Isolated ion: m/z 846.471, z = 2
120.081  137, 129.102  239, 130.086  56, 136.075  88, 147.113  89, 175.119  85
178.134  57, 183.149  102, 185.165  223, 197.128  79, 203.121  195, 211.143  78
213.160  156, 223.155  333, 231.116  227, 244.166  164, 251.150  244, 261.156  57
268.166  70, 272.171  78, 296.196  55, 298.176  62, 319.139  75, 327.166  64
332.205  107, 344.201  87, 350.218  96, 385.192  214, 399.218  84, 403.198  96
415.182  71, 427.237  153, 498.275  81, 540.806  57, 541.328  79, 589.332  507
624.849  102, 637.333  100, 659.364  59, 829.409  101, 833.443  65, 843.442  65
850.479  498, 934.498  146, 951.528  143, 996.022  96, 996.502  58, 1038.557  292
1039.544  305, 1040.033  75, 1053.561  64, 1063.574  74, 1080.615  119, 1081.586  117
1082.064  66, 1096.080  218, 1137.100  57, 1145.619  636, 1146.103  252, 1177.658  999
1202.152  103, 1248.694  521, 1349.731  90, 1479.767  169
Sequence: IVSGSPISTPSPSPLPR
Assignment confidence: fairly confident
Elemental formula: C75H126N20O24
Calculated mass: 1690.9254 Da
Matched intensity: 25%
Backbone bonds with an ion: 7 of 16
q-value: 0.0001
Measured neutral mass: 1690.927 Da
Residues whose order the peaks leave open: I1-V2, S3-S5, P6-I7, P10-L15
Annotated peaks: 175.119 -> y1+; 185.165 -> a2+; 213.160 -> b2+; 272.171 -> y2+; 298.176 -> internal SPI; 624.849 -> y12++; 659.364 -> y13-H2O++; 833.443 -> y8-NH3+; 850.479 -> y8+; 934.498 -> y9-NH3+; 951.528 -> y9+; 1038.557 -> y10+; 1248.694 -> y12+; 1479.767 -> y15+

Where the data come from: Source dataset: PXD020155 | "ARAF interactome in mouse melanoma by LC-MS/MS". The sample was taken from Mus musculus. Experimental condition: strain: NRAS-mutated mouse melanoma cells; material: cultured melanoma cells; medium: HAM F-12 with 10% fetal bovine serum; extract: anti-ARAF immunoprecipitation, on-bead tryptic digest. The proteins underwent trypsin digestion. Spectra were recorded on Q Exactive HF-X using HCD fragmentation.